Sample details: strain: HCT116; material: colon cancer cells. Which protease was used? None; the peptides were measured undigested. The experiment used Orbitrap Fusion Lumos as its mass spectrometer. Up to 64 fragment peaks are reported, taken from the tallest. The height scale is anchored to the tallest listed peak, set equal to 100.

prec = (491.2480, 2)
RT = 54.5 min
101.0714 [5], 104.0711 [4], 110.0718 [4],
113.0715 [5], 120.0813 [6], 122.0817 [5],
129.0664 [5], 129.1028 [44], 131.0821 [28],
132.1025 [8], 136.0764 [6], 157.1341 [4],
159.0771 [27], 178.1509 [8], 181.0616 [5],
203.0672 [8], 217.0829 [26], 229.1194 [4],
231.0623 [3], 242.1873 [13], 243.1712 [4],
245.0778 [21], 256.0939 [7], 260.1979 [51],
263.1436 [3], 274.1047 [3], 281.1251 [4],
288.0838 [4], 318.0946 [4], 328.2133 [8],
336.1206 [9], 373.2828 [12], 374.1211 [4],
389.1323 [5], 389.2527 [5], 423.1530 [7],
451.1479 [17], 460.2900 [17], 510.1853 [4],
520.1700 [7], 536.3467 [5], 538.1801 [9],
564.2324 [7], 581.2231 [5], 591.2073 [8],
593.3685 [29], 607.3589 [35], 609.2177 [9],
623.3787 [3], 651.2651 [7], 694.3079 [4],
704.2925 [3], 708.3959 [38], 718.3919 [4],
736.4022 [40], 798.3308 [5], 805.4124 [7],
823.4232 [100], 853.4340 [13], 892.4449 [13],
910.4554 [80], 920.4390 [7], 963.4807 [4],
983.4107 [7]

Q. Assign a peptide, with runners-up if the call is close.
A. ASDDGYIKI
Estimated confidence: confident, 99%

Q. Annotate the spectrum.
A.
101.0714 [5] ?, 104.0711 [4] ?, 110.0718 [4] ?,
113.0715 [5] ?, 120.0813 [6] ?, 122.0817 [5] ?,
129.0664 [5] ?, 129.1028 [44] ?, 131.0821 [28] a2,
132.1025 [8] y1, 136.0764 [6] Y immonium, 157.1341 [4] ?,
159.0771 [27] b2, 178.1509 [8] ?, 181.0616 [5] ?,
203.0672 [8] internal SD, 217.0829 [26] ?, 229.1194 [4] ?,
231.0623 [3] internal DD, 242.1873 [13] y2-H2O, 243.1712 [4] y2-NH3,
245.0778 [21] ?, 256.0939 [7] b3-H2O, 260.1979 [51] y2,
263.1436 [3] ?, 274.1047 [3] b3, 281.1251 [4] ?,
288.0838 [4] internal DDG, 318.0946 [4] internal SDD, 328.2133 [8] ?,
336.1206 [9] internal DGY, 373.2828 [12] y3, 374.1211 [4] ?,
389.1323 [5] b4, 389.2527 [5] ?, 423.1530 [7] ?,
451.1479 [17] internal DDGY, 460.2900 [17] ?, 510.1853 [4] ?,
520.1700 [7] ?, 536.3467 [5] y4, 538.1801 [9] ?,
564.2324 [7] ?, 581.2231 [5] a6, 591.2073 [8] b6-H2O,
593.3685 [29] y5, 607.3589 [35] ?, 609.2177 [9] b6,
623.3787 [3] ?, 651.2651 [7] ?, 694.3079 [4] ?,
704.2925 [3] b7-H2O, 708.3959 [38] y6, 718.3919 [4] ?,
736.4022 [40] ?, 798.3308 [5] ?, 805.4124 [7] y7-H2O,
823.4232 [100] y7, 853.4340 [13] ?, 892.4449 [13] y8-H2O,
910.4554 [80] y8, 920.4390 [7] ?, 963.4807 [4] ?,
983.4107 [7] ?
Another precursor seems to contribute: DEEFARTL, 2+, precursor 490.74. Ions: b2 245.0778, b3 374.1211, y3 389.2527, y4 460.2900, y5 607.3589, y6 736.4022